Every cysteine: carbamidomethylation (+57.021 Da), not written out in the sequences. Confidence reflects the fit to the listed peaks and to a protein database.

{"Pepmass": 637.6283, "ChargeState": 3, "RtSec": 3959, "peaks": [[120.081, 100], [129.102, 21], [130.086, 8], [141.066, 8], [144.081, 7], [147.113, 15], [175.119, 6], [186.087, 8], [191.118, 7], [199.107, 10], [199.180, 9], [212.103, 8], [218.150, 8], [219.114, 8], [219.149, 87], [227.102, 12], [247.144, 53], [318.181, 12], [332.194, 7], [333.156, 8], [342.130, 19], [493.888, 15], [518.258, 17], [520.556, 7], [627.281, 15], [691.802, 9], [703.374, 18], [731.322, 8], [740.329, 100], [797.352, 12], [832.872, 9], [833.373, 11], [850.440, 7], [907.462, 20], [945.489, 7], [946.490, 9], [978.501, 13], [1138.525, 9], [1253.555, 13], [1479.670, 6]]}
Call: VFANPEDCAGFGKGENAK
Match confidence: secure, 99%
Molecular formula: C82H123N23O28S
Monoisotopic mass: 1909.8629 Da
Backbone bonds with an ion: 14 of 17
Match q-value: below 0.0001
Protein: Microsomal glutathione S-transferase 1 (Mgst1, Q91VS7)
Labelled peaks:
120.08: Imm-F
129.10: y1-H2O
130.09: y1-NH3
147.11: y1
186.09: int. AN
191.12: int. FA-CO
199.11: int. PE-CO
212.10: int. NP
218.15: y2
219.11: int. FA
219.15: a2
227.10: int. PE
247.14: b2
318.18: b3
332.19: y3
333.16: int. FAN
342.13: int. PED
518.26: y5
627.28: y12^2
691.80: y13^2
703.37: y7
731.32: y14-H2O^2
740.33: y14^2
797.35: y15^2
832.87: y16^2
833.37: y16^2+i
850.44: y8
907.46: y9
978.50: y10
1138.53: y11
1253.56: y12

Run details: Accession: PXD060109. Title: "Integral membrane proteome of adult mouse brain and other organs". The specimen is from Mus musculus. Sample details: genotype: wild type; material: heart; extract: integral membrane fraction (carbonate-extracted); time: adult. Proteolytic enzyme: trypsin.